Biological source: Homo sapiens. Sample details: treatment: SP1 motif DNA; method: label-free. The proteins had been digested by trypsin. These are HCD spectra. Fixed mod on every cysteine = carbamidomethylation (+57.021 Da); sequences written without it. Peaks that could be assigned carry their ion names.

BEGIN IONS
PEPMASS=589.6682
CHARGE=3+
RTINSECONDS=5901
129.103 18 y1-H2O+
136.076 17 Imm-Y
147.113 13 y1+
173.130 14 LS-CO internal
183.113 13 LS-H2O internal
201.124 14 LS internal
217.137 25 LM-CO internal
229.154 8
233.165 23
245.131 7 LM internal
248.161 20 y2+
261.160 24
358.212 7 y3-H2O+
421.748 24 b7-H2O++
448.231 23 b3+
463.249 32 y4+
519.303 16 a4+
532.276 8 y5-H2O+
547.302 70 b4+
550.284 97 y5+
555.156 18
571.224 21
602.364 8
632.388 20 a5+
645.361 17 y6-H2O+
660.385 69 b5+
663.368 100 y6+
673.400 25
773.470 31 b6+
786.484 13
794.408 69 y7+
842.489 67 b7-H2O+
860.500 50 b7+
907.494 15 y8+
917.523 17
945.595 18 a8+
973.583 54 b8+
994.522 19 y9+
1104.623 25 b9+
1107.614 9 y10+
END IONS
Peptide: RYQVLLSLMLSSQTK
Estimated probability: 99%
Other contenders: n/a
Modifications: none
Monoisotopic mass: 1765.9760 Da
Mass error: +3.8 ppm
Explained intensity: 86%
Neutral mass: 1765.983 Da
Order not shown by the fragments: R1-Q3, S12-Q13